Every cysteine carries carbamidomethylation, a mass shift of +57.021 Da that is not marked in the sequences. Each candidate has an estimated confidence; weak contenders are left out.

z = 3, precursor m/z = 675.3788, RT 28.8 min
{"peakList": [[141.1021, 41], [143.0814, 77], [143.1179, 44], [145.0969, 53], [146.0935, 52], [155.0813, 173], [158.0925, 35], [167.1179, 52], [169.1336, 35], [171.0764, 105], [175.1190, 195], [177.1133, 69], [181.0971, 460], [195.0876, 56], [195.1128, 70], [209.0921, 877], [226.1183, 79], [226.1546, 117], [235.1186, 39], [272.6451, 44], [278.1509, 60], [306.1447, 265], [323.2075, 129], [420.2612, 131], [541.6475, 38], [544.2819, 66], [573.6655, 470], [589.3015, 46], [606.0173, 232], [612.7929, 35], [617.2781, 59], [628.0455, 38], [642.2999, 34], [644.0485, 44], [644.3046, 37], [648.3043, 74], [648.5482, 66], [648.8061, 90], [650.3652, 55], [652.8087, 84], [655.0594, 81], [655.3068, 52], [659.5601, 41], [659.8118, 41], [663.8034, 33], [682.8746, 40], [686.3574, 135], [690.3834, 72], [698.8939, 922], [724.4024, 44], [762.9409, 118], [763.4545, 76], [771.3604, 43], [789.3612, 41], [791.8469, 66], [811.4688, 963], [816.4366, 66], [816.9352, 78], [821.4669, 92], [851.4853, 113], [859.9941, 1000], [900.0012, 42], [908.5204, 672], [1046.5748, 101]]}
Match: (-17.03)-QPPPPKPPRPQPPPQQVR, confident, 99%
Formula: C93H146N28O23
Calculated mass: 2023.1116 Da
Share of listed intensity explained: 76%
Bond coverage: 9 of 17
From protein: Fibrillin-2 (FBN2, P35556)
Location: 31-48
Precursor neutral mass: 2023.115 Da
Marked peaks: 175.1190: y1; 821.4669: y7; 1046.5748: y9; 650.3652: y11++; 698.8939: y12++; 762.9409: y13++; 811.4688: y14++; 859.9941: y15++; 573.6655: y15+++; 908.5204: y16++; 606.0173: y16+++; 209.0921: b2; 306.1447: b3; 158.0925: y1-NH3; 851.4853: y15-NH3++; 900.0012: y16-NH3++; 690.3834: b13-H2O++; 181.0971: a2; 278.1509: a3; 167.1179: int PP-CO; 195.1128: int PP; 226.1183: int PQ; 226.1546: int PK; 323.2075: int PPK; 420.2612: int PPPK

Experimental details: Species of origin: Homo sapiens. Which fragmentation method? HCD.